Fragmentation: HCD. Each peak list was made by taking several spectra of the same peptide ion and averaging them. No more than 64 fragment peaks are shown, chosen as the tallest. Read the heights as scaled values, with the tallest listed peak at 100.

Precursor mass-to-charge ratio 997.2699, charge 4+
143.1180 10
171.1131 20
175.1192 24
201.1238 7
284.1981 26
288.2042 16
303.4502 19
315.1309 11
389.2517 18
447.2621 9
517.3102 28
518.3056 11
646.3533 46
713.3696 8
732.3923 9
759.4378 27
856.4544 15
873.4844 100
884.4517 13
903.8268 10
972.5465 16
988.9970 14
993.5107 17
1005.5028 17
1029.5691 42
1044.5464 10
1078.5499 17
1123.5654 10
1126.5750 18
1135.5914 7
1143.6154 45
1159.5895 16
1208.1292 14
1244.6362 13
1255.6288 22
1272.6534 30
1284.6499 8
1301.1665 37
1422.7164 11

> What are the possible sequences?
1. VALYGIDYLM(ox)KDKLAQFTSLQADLENGVNLEQTIR: 99%

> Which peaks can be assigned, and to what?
{"175.1192": "y_1", "288.2042": "y_2", "389.2517": "y_3", "517.3102": "y_4", "646.3533": "y_5", "759.4378": "y_6", "873.4844": "y_7", "972.5465": "y_8", "1029.5691": "y_9", "1143.6154": "y_10", "1272.6534": "y_11", "171.1131": "b_2", "284.1981": "b_3", "447.2621": "b_4", "732.3923": "b_7", "993.5107": "b_17 2+", "1208.1292": "b_21 2+", "1301.1665": "b_23 2+", "1005.5028": "b_27 3+", "856.4544": "y_7-NH3", "1126.5750": "y_10-NH3", "1255.6288": "y_11-NH3", "1078.5499": "b_19-H2O 2+", "1135.5914": "b_20-NH3 2+", "143.1180": "a_2", "201.1238": "internal SL", "315.1309": "internal QAD", "518.3056": "y_4 isotope"}

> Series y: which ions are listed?
y1, y2, y3, y4, y5, y6, y7, y8, y9, y10 and y11.

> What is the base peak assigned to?
The m/z 873.4844 peak is y_7, meaning the last 7 residues (NLEQTIR), charge 1+.

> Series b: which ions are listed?
b2, b3, b4, b7, b17, b21, b23 and b27.